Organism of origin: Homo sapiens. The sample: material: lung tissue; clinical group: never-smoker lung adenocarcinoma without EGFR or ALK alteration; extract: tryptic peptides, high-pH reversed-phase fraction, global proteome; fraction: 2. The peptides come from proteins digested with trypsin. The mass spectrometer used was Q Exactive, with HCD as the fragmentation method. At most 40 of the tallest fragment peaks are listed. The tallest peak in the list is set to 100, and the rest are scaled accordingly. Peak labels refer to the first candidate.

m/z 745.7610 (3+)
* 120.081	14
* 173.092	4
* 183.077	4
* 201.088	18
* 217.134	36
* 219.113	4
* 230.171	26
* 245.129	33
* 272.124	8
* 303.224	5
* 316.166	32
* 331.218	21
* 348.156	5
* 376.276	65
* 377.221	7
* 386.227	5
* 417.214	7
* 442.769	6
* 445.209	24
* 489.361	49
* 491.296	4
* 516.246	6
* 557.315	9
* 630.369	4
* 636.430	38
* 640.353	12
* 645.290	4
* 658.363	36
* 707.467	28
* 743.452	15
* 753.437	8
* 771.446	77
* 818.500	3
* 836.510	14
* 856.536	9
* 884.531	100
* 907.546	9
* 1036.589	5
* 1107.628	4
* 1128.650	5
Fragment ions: imm F 120.081; int. AE-28 173.092; int. AE-18 183.077; int. AE 201.088; int. PF-28 217.134; int. FA 219.113; tag ion 230.171; int. PF 245.129; int. AEA 272.124; a1 303.224; int. PFA 316.166; b1 331.218; int. FAE 348.156; y1 376.276; int. PFAE 445.209; y2 489.361; int. PFAEA 516.246; b3 557.315; a4 630.369; y3 636.430; b4-18 640.353; int. PFAEAE 645.290; b4 658.363; y4 707.467; a5 743.452; b5-18 753.437; b5 771.446; y5-18 818.500; y5 836.510; a6 856.536; b6 884.531; y6 907.546; y7 1036.589; y8 1107.628; b8 1128.650
Match: [+229.1629]-TPETLLPFAEAEAFLK[+229.1629]
Estimated confidence: very strong
Monoisotopic mass: 2234.2604 Da
Share of listed intensity explained: 96%
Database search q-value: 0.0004
Protein match: MAP7 domain-containing protein 1 (MAP7D1, Q3KQU3)
Location: 813-828
Protein's organism: Homo sapiens
Precursor neutral mass: 2234.261 Da